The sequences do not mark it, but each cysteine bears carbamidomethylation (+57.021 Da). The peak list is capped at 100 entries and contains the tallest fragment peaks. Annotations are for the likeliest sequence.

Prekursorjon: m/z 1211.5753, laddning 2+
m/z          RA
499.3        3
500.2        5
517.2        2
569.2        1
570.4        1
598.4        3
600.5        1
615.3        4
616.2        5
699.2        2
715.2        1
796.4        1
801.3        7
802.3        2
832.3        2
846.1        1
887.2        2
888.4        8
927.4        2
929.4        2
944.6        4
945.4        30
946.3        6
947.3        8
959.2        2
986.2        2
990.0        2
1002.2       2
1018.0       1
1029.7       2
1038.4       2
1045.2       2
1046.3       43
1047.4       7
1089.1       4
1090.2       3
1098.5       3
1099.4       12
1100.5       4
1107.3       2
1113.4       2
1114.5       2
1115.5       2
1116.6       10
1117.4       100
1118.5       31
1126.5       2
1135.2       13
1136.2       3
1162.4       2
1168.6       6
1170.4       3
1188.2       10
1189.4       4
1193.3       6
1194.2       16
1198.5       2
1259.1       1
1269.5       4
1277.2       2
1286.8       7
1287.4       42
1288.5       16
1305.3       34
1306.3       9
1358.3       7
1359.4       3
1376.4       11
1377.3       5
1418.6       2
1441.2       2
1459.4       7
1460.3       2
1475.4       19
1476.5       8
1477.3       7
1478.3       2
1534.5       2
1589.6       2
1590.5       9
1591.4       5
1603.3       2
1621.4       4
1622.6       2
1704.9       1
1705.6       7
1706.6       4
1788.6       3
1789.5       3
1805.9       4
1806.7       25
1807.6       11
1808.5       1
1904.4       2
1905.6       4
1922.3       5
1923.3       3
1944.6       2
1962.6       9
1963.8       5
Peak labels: 500.2 = y(4)+, 615.3 = y(5)+ +D, 801.3 = y(6)+ +W, 888.4 = y(7)+ +S, 945.4 = y(8)+ +G, 1046.3 = y(9)+ +T, 1117.4 = y(10)+ +A, 1287.4 = y(12)+ +AV, 1418.6 = y(13)+ +M, 1475.4 = y(14)+ +G, 1590.5 = y(15)+ +D, 1705.6 = y(16)+ +D, 1806.7 = y(17)+ +T, 1962.6 = y(19)+ +GV, 1038.4 = y(20)++ +L, 616.2 = b(6)+, 832.3 = b(8)+ +TD, 947.3 = b(9)+ +D, 1135.2 = b(11)+ +GM, 1305.3 = b(13)+ +AV, 1376.4 = b(14)+ +A, 1534.5 = b(16)+ +TG, 1621.4 = b(17)+ +S, 1099.4 = y(10)-H2O+, 1198.5 = y(11)-H2O+, 1269.5 = y(12)-H2O+, 1788.6 = y(17)-H2O+, 929.4 = b(9)-H2O+, 1188.2 = b(12)-H2O+, 1358.3 = b(14)-H2O+, 1459.4 = b(15)-H2O+, 802.3 = y(6)+ 13C, 946.3 = y(8)+ 13C, 1047.4 = y(9)+ 13C, 1100.5 = y(10)-H2O+ 13C, 1118.5 = y(10)+ 13C, 1136.2 = b(11)+ 13C, 1288.5 = y(12)+ 13C, 1306.3 = b(13)+ 13C, 1359.4 = b(14)-H2O+ 13C, 1377.3 = b(14)+ 13C, 1460.3 = b(15)-H2O+ 13C, 1476.5 = y(14)+ 13C, 1591.4 = y(15)+ 13C, 1706.6 = y(16)+ 13C, 1963.8 = y(19)+ 13C
Suggested sequence: VSCLGVTDDGMAVATGSWDSFLK(+6.02)
Chance of being right: 99%
Other possibilities: none found
Modifications: a heavy SILAC label on K23
Elemental formula: C98[13C]6H162N26O36S2
Monoisotopic mass: 2421.1288 Da
Cleavages seen: 15 of 22
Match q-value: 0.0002
Neutral mass: 2421.136 Da
Residues the ladder does not order: V1-C3, G5-V6, A12-V13, S20-K23

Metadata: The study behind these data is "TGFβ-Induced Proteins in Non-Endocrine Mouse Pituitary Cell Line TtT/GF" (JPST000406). The sample is from Mus musculus. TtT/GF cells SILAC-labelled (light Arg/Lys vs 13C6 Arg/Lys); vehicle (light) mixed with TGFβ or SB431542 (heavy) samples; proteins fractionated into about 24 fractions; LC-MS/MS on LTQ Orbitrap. Sample conditions: strain: TtT/GF; material: cultured cells; silac mix: vehicle (light) and SB431542 TGFβ receptor I inhibitor (heavy); fraction: fraction 1. Protein digestion was performed with trypsin. Acquired on LTQ Orbitrap. Fragment tolerance: 0.5 m/z.